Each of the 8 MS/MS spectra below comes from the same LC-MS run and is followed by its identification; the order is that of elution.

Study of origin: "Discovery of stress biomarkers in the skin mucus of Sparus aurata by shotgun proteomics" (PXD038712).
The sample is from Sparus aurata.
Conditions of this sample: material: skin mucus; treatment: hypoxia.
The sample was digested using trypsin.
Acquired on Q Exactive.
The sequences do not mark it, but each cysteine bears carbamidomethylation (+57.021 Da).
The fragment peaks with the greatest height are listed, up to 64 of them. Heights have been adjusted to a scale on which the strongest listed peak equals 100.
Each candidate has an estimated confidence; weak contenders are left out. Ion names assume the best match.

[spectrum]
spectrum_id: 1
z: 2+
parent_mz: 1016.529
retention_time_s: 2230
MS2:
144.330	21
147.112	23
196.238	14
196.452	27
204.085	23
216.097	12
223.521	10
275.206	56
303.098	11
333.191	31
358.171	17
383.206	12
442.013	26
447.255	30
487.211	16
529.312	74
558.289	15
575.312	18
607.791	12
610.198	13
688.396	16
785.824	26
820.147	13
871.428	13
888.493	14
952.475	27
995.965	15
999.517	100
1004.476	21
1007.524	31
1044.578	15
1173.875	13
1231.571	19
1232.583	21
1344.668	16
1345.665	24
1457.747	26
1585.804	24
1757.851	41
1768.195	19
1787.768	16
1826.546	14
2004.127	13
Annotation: 275.206 = y2; 1757.851 = b16; 1007.524 = parent-18^2; 447.255 = y4; 1457.747 = b13; 1585.804 = b14; 1345.665 = b12+i; 147.112 = y1; 1232.583 = b11+i; 1231.571 = b11; 575.312 = y5; 688.396 = y6; 1344.668 = b12; 558.289 = y5-17
Sequence: VVSRTEEVDSEIIQGDKK 90%

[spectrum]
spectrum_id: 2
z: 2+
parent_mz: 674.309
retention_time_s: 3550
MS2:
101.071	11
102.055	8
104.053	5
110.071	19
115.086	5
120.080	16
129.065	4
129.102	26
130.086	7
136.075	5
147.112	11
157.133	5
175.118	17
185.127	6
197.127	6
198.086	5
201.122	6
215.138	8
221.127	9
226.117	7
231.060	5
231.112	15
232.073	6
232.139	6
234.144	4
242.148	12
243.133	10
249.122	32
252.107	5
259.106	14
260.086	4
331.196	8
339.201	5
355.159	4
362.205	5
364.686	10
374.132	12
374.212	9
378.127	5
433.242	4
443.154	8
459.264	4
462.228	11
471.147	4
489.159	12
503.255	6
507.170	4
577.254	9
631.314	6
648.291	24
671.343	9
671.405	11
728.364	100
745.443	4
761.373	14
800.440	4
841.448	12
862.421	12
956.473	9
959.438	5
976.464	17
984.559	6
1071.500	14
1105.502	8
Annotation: 728.364 = y6; 249.122 = a2; 175.118 = y1; 120.080 = Imm-F; 259.106 = b2-18; 1071.500 = y9; 489.159 = b4-18; 374.132 = b3-18; 841.448 = y7; 101.071 = Imm-Q; 364.686 = y6^2; 956.473 = y8; 374.212 = y3; 102.055 = a1; 226.117 = internal PQ; 503.255 = y4; 631.314 = y5; 231.060 = internal DD; 339.201 = internal LPQ; 378.127 = internal FDD; 355.159 = internal PQE; 507.170 = b4
Sequence: EFDDLPQEAQR 99%
Probably mixed in: GALENTLADTEGR (2+, m/z 673.83): 129.065 = b2; 232.139 = y2; 242.148 = b3; 462.228 = y4; 577.254 = y5; 648.291 = y6; 761.373 = y7; 862.421 = y8; 976.464 = y9; 1105.502 = y10

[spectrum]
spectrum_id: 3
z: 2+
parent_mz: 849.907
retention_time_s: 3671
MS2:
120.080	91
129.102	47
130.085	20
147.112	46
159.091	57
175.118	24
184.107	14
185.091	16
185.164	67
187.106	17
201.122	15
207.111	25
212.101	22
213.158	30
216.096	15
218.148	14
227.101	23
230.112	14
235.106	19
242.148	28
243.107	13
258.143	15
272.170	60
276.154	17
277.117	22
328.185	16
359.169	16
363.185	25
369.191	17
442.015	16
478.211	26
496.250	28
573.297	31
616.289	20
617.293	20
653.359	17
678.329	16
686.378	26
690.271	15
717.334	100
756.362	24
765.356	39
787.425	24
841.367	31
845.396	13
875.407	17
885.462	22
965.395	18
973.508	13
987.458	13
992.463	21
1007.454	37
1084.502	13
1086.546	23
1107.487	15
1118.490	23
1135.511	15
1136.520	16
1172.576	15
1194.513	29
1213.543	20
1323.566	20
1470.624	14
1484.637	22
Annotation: 159.091 = Imm-W; 129.102 = y1-18; 147.112 = y1; 496.250 = y4; 756.362 = y6; 130.085 = y1-17; 1213.543 = y10; 369.191 = b3-18; 201.122 = b2; 1084.502 = y9
Sequence: VTWVEAEQPYPDHK 90%
Probably mixed in: QTFESDFQPENTEK (2+, m/z 850.37): 230.112 = b2; 276.154 = y2; 717.334 = y6; 845.396 = y7; 992.463 = y8; 1107.487 = y9; 1323.566 = y11; 1470.624 = y12

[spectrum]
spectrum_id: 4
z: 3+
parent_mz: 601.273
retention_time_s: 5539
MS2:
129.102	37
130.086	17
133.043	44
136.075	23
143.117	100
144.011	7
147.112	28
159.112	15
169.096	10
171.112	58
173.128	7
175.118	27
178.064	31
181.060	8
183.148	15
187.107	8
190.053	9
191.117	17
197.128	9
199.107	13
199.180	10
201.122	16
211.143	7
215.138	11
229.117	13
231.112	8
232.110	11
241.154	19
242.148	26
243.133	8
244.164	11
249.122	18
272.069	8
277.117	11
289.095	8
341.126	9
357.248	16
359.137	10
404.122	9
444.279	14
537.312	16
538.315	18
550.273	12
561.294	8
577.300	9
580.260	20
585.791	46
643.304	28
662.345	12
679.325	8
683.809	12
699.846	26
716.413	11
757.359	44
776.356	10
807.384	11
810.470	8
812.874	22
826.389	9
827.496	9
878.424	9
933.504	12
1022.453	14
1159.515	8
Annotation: 585.791 = y9^2; 757.359 = y12^2; 133.043 = a1; 643.304 = y10^2; 175.118 = y1; 699.846 = y11^2; 136.075 = Imm-Y; 812.874 = y13-17^2; 550.273 = y8^2; 807.384 = y6-17; 404.122 = b3; 289.095 = b2; 272.069 = b2-17
Sequence: CQDLDAFQSWGYRR 90%

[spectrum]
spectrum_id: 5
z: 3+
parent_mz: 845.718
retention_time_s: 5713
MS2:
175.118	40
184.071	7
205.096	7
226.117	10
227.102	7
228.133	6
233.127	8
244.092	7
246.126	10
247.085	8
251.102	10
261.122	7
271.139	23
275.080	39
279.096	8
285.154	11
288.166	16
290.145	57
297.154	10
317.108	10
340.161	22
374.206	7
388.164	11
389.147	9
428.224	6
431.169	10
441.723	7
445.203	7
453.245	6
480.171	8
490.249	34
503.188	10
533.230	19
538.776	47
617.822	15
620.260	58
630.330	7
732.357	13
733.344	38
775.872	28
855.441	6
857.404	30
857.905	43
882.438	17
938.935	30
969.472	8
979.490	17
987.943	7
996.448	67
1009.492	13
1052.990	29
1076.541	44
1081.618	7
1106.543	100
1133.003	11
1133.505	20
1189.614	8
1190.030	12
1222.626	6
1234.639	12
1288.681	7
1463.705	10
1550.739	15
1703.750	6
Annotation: 1106.543 = y10; 996.448 = y18^2; 620.260 = y6; 290.145 = y2; 857.905 = y16^2+i; 175.118 = y1; 275.080 = internal NC; 733.344 = y7; 938.935 = y17^2; 857.404 = y16^2; 1052.990 = y19^2; 775.872 = y15^2; 271.139 = b3; 1133.505 = y20^2+i; 533.230 = y5; 1550.739 = y15; 617.822 = y11^2; 1009.492 = y9; 732.357 = y14^2; 1234.639 = y11; 1190.030 = y21^2; 388.164 = internal NCI; 1133.003 = y20^2; 317.108 = internal SGGD; 1463.705 = y14; 503.188 = internal NCID; 251.102 = internal YS; 431.169 = b4; 389.147 = internal CID; 279.096 = internal DY; 247.085 = internal NC-28; 233.127 = internal PY-28; 374.206 = internal PYL; 261.122 = internal PY; 987.943 = y18-17^2; 244.092 = internal GAD
Sequence: GVNCIDYYSGGDKPYLISGADDR 99%

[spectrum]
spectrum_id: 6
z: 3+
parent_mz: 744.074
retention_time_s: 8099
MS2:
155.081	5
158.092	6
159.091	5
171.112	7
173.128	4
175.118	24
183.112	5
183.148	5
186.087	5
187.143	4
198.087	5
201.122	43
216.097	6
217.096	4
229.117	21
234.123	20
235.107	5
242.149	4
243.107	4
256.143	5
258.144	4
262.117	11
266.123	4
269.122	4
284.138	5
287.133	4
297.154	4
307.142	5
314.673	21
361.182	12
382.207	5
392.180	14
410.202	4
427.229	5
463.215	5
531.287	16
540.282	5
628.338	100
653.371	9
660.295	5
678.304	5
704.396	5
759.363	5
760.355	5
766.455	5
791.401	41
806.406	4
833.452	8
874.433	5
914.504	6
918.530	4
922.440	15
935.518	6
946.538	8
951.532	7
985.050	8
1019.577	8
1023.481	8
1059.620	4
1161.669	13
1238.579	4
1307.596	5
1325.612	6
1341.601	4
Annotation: 175.118 = y1; 234.123 = a2; 1161.669 = y10; 361.182 = b3; 262.117 = b2; 653.371 = y5; 985.050 = y17^2; 951.532 = y8; 935.518 = y16^2; 158.092 = y1-17; 766.455 = y6; 540.282 = y4
Sequence: NFVDSLHQKPINAIIEHVR 90%
Probably mixed in: DLYANTVLSGGTTM[+15.9949]YPGIADR (3+, m/z 744.36): 229.117 = b2; 392.180 = b3; 463.215 = b4; 531.287 = y5; 628.338 = y6; 678.304 = b6; 791.401 = y7; 1341.601 = y13

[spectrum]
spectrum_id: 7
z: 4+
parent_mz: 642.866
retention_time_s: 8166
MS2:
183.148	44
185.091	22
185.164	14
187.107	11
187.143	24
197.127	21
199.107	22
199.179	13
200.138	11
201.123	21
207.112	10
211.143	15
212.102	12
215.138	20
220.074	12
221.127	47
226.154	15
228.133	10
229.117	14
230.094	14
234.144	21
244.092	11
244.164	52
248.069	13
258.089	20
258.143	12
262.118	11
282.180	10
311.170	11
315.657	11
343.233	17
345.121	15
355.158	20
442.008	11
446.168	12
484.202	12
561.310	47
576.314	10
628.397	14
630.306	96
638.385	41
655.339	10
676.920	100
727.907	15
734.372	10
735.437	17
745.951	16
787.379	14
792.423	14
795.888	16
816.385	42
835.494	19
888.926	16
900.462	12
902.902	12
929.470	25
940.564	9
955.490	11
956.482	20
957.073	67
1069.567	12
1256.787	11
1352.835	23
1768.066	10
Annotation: 676.920 = y13^2; 957.073 = y19^2; 244.164 = y2; 561.310 = internal PGVGLH; 638.385 = y19^3; 1352.835 = y13; 199.107 = b2; 345.121 = internal PCS; 226.154 = y2-18; 628.397 = y12^2; 446.168 = b4; 311.170 = internal PGVG; 734.372 = b15^2; 282.180 = internal PLA
Sequence: TPCSPIPGVGLHPPGPPLARPILPK 90%
Probably mixed in: VSLTEEQLVLWPADAEK (3+, m/z 643.34): 187.107 = b2; 630.306 = y6; 787.379 = b7; 816.385 = y7; 900.462 = b8; 929.470 = y8

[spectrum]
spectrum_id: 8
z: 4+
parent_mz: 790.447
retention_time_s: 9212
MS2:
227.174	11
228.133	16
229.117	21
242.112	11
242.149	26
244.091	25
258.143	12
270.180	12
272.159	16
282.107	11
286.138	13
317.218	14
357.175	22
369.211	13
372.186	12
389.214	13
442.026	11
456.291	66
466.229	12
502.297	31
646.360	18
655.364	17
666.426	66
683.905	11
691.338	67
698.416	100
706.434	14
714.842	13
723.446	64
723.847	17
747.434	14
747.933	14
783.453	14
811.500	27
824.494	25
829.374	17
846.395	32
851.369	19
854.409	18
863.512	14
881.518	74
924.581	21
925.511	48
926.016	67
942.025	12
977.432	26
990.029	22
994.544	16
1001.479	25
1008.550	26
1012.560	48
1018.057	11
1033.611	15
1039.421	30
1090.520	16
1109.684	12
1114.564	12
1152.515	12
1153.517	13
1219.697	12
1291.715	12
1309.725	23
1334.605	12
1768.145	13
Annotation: 881.518 = y9; 926.016 = b18^2+i; 666.426 = y6; 456.291 = y4; 723.446 = y7; 1012.560 = y10; 925.511 = b18^2; 242.149 = internal AGL; 1008.550 = b20-18^2; 824.494 = y8; 1309.725 = y13; 357.175 = internal AGLD; 646.360 = y13-18^2; 655.364 = y13^2; 994.544 = y10-18; 272.159 = internal LAS; 747.933 = b14^2+i; 863.512 = y9-18; 747.434 = b14^2; 286.138 = internal GLD; 369.211 = internal PLAS; 1291.715 = y13-18
Sequence: RGVKPLASIVSWAQAGLDPSIMGTGPIPAIR 90%